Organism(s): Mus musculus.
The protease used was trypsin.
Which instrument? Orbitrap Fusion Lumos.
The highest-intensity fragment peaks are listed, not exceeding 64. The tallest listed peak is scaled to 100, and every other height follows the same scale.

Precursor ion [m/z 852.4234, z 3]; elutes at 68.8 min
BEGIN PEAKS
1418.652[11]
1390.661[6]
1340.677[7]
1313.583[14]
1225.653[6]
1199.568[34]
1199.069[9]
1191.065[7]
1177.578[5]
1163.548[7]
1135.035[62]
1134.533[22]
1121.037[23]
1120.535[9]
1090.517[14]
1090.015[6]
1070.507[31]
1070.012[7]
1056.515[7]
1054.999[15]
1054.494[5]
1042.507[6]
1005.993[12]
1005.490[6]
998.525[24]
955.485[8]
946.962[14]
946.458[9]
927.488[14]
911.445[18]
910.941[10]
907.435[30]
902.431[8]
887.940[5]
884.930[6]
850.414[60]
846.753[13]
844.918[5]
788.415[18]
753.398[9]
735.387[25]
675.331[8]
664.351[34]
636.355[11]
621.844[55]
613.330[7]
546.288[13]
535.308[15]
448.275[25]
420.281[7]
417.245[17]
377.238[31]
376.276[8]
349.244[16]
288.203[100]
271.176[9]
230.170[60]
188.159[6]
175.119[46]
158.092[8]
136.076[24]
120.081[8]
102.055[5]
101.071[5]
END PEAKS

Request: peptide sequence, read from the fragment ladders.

Charge 3+ and m/z 852.4234 put the neutral mass of the precursor at 2554.248 Da.

y series, reading in from the C-terminus, initial value water plus a proton (19.018):
y1 175.119: +156.101 = R
y2 288.203: +113.084 = L/I
y3 417.245: +129.042 = E
y4 546.288: +129.043 = E
y5 675.331: +129.043 = E
y6 788.415: +113.084 = L/I
Interval from the last y ion to the full peptide (MH+): 1766.84 = an unread stretch

In the b series, reading runs from the N-terminus and begins at a proton (1.007):
b1 377.238: +376.231 = F with the terminal +229.16
b2 448.275: +71.037 = A
b3 535.308: +87.033 = S
b4 664.351: +129.043 = E
b5 735.387: +71.036 = A
b6 850.414: +115.027 = maybe D
b7 907.435: +57.021 = G
b8 1070.507: +163.072 = Y
b10 1313.583: +243.076 = tentatively D + Q, or E + N, order unknown

Given the precursor mass, the b ion at 1313.583 and the y ion at 788.415 break bonds that are 454.26 apart: an unread stretch

Together the steps give (tmt)-FASEA<gap 115.027>GY<gap 243.076><gap 454.26>LEEELR, with each open stretch written as its mass. L stands for leucine or isoleucine, which have the same mass.

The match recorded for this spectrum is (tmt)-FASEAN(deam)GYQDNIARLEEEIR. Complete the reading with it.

115.027 = N(deam) (calculated 115.027)
243.076 = QD (calculated 243.086)
454.26 = NIAR (calculated 454.265)
Its calculated mass is 2554.250 Da, and the precursor gives 2554.248.

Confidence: 99%
Assignments: 101.071 (imm(Q)), 102.055 (imm(E)), 120.081 (imm(F)), 136.076 (imm(Y)), 158.092 (y(1)-NH3), 175.119 (y(1)), 230.170 (tag ion), 271.176 (y(2)-NH3), 288.203 (y(2)), 349.244 (a(1)), 377.238 (b(1)), 417.245 (y(3)), 420.281 (a(2)), 448.275 (b(2)), 535.308 (b(3)), 546.288 (y(4)), 613.330 (y(10)-NH3 2+), 621.844 (y(10) 2+), 636.355 (a(4)), 664.351 (b(4)), 675.331 (y(5)), 735.387 (b(5)), 788.415 (y(6)), 844.918 (y(14)-NH3 2+), 846.753 (precursor-NH3 3+), 850.414 (b(6)), 902.431 (y(15)-NH3 2+), 907.435 (b(7)), 910.941 (y(15) 2+), 911.445 (y(15) 2+ 13C), 927.488 (y(7)-NH3), 946.458 (y(16) 2+), 946.962 (y(16) 2+ 13C), 998.525 (y(8)-NH3), 1005.490 (b(16) 2+), 1005.993 (b(16) 2+ 13C), 1042.507 (a(8)), 1054.494 (y(18) 2+), 1070.012 (b(17) 2+), 1070.507 (b(8)), 1090.015 (y(19) 2+), 1090.517 (y(19) 2+ 13C), 1134.533 (b(18) 2+), 1191.065 (b(19) 2+), 1225.653 (y(10)-NH3), 1313.583 (b(10)), 1340.677 (y(11)-NH3)